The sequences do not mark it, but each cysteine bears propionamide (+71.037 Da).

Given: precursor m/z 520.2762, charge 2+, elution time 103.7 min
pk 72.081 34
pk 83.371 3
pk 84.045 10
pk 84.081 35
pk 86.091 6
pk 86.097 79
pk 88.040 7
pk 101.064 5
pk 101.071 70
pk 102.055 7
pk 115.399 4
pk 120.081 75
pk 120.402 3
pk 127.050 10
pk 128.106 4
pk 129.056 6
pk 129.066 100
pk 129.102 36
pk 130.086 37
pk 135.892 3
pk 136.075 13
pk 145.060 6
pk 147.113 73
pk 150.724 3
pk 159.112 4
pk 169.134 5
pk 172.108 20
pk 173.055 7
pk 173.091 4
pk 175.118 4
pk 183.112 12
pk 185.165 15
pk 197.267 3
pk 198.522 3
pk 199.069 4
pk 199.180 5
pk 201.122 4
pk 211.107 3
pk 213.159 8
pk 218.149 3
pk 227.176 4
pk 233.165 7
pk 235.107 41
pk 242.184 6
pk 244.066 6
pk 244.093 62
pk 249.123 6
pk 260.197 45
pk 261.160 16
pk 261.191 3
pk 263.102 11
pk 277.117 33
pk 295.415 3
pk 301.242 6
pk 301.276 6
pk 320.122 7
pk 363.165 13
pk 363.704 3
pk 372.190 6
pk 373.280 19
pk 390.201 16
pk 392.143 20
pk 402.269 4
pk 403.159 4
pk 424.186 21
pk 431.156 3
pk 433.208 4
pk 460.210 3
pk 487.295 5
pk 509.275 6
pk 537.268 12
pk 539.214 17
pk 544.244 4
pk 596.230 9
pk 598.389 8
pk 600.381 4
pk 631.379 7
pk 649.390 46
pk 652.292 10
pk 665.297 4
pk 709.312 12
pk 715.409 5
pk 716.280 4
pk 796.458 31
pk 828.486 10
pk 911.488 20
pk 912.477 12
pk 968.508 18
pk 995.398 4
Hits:
* AGDFEFLIK: very strong
PTMs: none
Monoisotopic mass: 1038.5386 Da
Mass error: -0.7 ppm
Bonds covered: 7 of 8
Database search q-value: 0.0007
From protein: FAD-binding FR-type domain-containing protein (PANT1444_LOCUS22166, A0A7S0I6K3)
Protein positions: 114-122
Order not shown by the fragments: E5-F6
Matched peaks:
147.113 y1
260.197 y2
373.280 y3
649.390 y5
796.458 y6
911.488 y7
968.508 y8
129.066 b2
244.093 b3
129.102 y1-H2O
130.086 y1-NH3
242.184 y2-H2O
631.379 y5-H2O
101.071 a2
145.060 GD-CO internal
173.055 GD internal
199.180 LI-CO internal
227.176 LI internal
233.165 FL-CO internal
235.107 DF-CO internal
249.123 FE-CO internal
261.160 FL internal
263.102 DF internal
277.117 FE internal
320.122 GDF internal
372.190 EFL-H2O internal
390.201 EFL internal
392.143 DFE internal
424.186 FEF internal
537.268 FEFL internal
539.214 DFEF internal
84.045 Imm-E-H2O
84.081 Imm-K-NH3
86.097 Imm-L/I
88.040 Imm-D
102.055 Imm-E
120.081 Imm-F

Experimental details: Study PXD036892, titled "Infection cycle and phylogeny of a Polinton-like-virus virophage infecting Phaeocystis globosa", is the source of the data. The sample: method: Q Exactive HF. Digestion protease: trypsin. Note that fragmentation was by HCD.